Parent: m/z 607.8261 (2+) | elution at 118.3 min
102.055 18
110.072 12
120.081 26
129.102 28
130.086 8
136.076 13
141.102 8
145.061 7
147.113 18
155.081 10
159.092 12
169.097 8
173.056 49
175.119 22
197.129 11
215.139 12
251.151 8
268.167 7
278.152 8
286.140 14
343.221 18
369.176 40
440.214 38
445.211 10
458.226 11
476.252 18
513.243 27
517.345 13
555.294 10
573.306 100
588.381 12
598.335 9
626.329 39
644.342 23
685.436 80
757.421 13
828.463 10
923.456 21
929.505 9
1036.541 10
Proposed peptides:
1) [+43.0058]-EITALAPPTMK (90%)
Elemental formula: C53H91N13O17S | Monoisotopic mass: 1213.6377 Da | Intensity explained: 62% | Bonds covered: 9 of 10 | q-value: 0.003
Assigned peaks:
102.06: immonium E
129.10: y1-H2O
130.09: y1-NH3
141.10: internal AP-CO
145.06: a1
147.11: y1
169.10: internal AP
173.06: b1
197.13: internal IT-H2O
215.14: internal IT
278.15: y2
286.14: b2
369.18: b3-H2O
440.21: b4-H2O
458.23: b4
476.25: y4
555.29: y5-H2O
573.31: y5
626.33: y6-H2O
644.34: y6
757.42: y7
828.46: y8
929.51: y9

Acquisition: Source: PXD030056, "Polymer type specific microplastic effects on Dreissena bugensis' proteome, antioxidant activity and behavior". The biological source of the sample is Dreissena rostriformis bugensis. Recorded for this sample: material: digestive gland. The protease used was trypsin. Instrument = Q Exactive HF-X.